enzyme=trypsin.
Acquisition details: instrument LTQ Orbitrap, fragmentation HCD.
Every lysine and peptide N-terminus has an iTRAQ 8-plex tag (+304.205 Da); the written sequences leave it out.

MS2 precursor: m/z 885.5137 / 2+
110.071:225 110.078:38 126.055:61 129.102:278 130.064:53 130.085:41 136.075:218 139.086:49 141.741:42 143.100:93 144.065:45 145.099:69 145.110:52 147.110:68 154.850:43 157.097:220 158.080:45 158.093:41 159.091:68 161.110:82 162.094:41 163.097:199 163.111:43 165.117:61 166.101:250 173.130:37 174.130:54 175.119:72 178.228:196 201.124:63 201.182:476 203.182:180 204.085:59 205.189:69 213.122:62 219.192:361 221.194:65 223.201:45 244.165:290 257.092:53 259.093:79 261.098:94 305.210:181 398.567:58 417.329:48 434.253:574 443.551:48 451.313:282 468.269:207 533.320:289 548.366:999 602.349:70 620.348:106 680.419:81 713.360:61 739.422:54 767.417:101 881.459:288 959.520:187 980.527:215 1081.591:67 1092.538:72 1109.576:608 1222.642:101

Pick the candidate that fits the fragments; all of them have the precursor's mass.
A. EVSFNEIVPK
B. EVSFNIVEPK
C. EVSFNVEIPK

The answer is C, EVSFNVEIPK. Matches (b and y ions) = 8 for A, 8 for B and 10 for C.

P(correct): 99%
Fragment annotation: 305.210 cleaved tag | 434.253 b1 | 451.313 y1 | 533.320 b2 | 548.366 y2 | 602.349 b3-H2O | 620.348 b3 | 739.422 a4 | 767.417 b4 | 881.459 b5 | 980.527 b6 | 1092.538 b7-NH3 | 1109.576 b7 | 1222.642 b8